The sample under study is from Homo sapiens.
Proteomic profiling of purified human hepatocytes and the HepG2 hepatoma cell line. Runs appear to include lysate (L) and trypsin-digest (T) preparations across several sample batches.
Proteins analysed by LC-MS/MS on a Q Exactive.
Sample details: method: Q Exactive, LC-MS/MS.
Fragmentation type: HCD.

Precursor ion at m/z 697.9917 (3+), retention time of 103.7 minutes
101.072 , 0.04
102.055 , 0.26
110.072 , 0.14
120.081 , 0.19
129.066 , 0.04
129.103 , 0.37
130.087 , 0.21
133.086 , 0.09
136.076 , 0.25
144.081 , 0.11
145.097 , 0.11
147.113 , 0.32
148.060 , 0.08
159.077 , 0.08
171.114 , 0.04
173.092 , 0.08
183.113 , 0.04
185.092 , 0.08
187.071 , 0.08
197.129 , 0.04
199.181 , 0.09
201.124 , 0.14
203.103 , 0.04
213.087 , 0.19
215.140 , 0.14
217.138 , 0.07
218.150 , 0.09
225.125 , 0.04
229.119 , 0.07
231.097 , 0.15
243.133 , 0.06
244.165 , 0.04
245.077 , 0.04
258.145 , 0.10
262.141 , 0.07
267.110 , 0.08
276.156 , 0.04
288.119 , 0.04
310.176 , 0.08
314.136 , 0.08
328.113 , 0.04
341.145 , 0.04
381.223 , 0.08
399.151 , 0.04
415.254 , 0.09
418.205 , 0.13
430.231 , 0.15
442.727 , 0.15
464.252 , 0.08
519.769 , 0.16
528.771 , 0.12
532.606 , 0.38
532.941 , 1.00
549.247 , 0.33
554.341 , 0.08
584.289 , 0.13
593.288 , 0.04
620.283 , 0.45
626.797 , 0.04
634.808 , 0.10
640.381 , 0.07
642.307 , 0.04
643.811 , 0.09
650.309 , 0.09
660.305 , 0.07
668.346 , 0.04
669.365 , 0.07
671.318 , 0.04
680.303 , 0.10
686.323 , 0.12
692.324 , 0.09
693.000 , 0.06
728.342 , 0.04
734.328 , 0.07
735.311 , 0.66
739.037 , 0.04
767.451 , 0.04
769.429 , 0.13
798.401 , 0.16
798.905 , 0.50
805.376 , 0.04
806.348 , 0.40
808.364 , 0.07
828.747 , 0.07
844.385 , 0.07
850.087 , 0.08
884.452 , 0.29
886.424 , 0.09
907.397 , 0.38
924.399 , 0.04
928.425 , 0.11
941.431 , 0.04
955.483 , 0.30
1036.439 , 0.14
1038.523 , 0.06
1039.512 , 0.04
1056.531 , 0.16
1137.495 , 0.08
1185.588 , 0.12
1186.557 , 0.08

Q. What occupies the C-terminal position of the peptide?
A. Glutamate, E.

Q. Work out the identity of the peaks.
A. 148.060 y1, 418.205 y3, 549.247 y4, 620.283 y5, 735.311 y6, 806.348 y7, 907.397 y8, 1036.439 y9, 1137.495 y10, 640.381 b5, 769.429 b6, 884.452 b7, 442.727 b7^2, 955.483 b8, 1056.531 b9, 528.771 b9^2, 1185.588 b10, 593.288 b10^2, 643.811 b11^2, 225.125 b2-17, 381.223 b3-17, 1038.523 b9-18, 1039.512 b9-17, 519.769 b9-18^2, 584.289 b10-18^2, 634.808 b11-18^2, 728.342 b13-17^2, 692.324 precursor-17^3, 288.119 int(DAT), 101.072 imm Q, 102.055 imm E

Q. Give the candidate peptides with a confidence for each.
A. LQRELEDATETADAMNRE - 99%